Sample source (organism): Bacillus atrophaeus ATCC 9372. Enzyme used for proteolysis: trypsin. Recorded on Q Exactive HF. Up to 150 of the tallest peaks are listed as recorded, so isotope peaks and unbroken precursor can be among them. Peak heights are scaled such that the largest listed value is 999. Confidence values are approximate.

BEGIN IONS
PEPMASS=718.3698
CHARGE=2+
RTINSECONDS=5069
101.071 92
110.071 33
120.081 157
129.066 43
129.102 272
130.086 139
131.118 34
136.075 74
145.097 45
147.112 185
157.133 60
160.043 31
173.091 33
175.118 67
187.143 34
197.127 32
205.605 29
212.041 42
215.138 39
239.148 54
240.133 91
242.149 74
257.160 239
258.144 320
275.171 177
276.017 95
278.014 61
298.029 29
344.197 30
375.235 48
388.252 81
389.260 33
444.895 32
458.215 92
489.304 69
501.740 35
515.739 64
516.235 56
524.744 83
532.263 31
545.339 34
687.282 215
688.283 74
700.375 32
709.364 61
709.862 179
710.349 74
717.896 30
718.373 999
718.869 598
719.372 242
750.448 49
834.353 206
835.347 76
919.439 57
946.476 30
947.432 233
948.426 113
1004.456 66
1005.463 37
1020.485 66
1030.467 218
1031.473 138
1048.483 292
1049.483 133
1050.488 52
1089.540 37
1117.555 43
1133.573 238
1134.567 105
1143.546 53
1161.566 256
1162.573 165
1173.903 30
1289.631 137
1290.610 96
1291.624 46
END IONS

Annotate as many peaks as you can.
147.11 -> y1; 275.17 -> y2; 388.25 -> y3; 489.30 -> y4; 375.24 -> y6++; 458.22 -> b3; 687.28 -> b5; 834.35 -> b6; 947.43 -> b7; 1048.48 -> b8; 524.74 -> b8++; 1161.57 -> b9; 1289.63 -> b10; 129.10 -> y1-H2O; 130.09 -> y1-NH3; 257.16 -> y2-H2O; 258.14 -> y2-NH3; 1030.47 -> b8-H2O; 515.74 -> b8-H2O++; 516.24 -> b8-NH3++; 1143.55 -> b9-H2O; 919.44 -> a7; 1020.49 -> a8; 1133.57 -> a9; 709.36 -> prec-H2O++; 709.86 -> prec-NH3++; 718.37 -> prec++; 187.14 -> LT-CO internal; 197.13 -> LT-H2O internal; 215.14 -> LT internal; 242.15 -> IQ internal; 101.07 -> Q immonium; 120.08 -> F immonium; 688.28 -> b5 M+1; 718.87 -> prec++ M+1; 719.37 -> prec++ M+2; 1031.47 -> b8-H2O M+1; 1049.48 -> b8 M+1; 1050.49 -> b8 M+2; 1134.57 -> a9 M+1; 1162.57 -> b9 M+1

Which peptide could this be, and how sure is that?
- RWDNDFLTIQK 0.99